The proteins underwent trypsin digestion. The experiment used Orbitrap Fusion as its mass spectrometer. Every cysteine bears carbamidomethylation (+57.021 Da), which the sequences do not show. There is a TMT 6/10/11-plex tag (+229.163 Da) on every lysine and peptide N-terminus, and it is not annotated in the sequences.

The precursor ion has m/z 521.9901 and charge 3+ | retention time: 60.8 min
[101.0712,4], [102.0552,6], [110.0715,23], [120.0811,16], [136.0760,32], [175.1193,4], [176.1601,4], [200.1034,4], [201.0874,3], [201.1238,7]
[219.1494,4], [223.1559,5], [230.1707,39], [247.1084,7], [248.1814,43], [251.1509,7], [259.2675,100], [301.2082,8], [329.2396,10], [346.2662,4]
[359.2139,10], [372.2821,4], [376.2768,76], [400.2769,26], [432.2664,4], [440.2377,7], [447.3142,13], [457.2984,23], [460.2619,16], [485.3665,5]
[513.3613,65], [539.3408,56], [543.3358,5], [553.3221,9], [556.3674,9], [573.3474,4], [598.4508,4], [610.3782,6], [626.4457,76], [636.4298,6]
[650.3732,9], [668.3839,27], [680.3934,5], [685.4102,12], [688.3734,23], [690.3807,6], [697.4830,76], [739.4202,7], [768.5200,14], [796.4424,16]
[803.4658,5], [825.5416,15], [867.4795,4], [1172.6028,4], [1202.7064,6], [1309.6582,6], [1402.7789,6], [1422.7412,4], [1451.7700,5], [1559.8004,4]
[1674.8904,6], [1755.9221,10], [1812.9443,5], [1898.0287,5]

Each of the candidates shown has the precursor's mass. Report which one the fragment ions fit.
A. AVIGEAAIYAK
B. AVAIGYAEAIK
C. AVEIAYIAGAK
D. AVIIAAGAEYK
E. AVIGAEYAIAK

Option D, AVIIAAGAEYK. b and y ion matches: 6 for A, 3 for B, 4 for C, 13 for D and 5 for E.

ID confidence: 0.99
Identified fragments: 102.0552: E immonium; 136.0760: Y immonium; 200.1034: int AAG; 201.0874: int AE; 230.1707: cleaved tag; 301.2082: b1; 372.2821: a2; 376.2768: y1; 400.2769: b2; 485.3665: a3; 513.3613: b3; 539.3408: y2; 598.4508: a4; 626.4457: b4; 650.3732: y3-H2O; 668.3839: y3; 697.4830: b5; 739.4202: y4; 768.5200: b6; 796.4424: y5; 825.5416: b7; 867.4795: y6